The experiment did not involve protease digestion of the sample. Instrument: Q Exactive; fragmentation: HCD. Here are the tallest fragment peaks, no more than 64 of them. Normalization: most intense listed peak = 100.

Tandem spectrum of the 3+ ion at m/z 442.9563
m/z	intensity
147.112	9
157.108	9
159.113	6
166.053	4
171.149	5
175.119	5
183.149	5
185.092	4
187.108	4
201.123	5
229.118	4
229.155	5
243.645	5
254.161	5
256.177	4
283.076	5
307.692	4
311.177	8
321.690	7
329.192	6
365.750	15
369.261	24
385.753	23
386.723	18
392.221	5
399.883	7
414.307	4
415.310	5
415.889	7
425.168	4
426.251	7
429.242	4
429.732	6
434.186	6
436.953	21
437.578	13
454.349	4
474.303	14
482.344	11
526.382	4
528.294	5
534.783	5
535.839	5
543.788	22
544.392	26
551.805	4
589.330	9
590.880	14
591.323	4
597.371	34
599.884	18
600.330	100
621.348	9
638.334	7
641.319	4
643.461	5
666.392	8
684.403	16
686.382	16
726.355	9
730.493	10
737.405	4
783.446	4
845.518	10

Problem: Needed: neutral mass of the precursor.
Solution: By the relation M = (m/z − 1.00728) × 3, M is 1325.847 Da.

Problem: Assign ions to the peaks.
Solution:
mz,ion
147.112,y1
544.392,y4
643.461,y5
730.493,y6
365.750,y6(2+)
845.518,y7
256.177,b2
369.261,b3
482.344,b4
597.371,b5
684.403,b6
590.880,b10(2+)
526.382,y4-H2O
666.392,b6-H2O
454.349,a4
436.953,p-H2O(3+)

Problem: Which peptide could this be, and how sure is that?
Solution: RVLIDSVLRKK - 99%

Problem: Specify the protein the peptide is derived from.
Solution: ATP-dependent RNA helicase DHX29 (DHX29, Q7Z478), residues 1333 to 1343.

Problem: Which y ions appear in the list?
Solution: y1, y4, y5, y6 and y7.

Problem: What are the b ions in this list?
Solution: b2, b3, b4, b5, b6 and b10.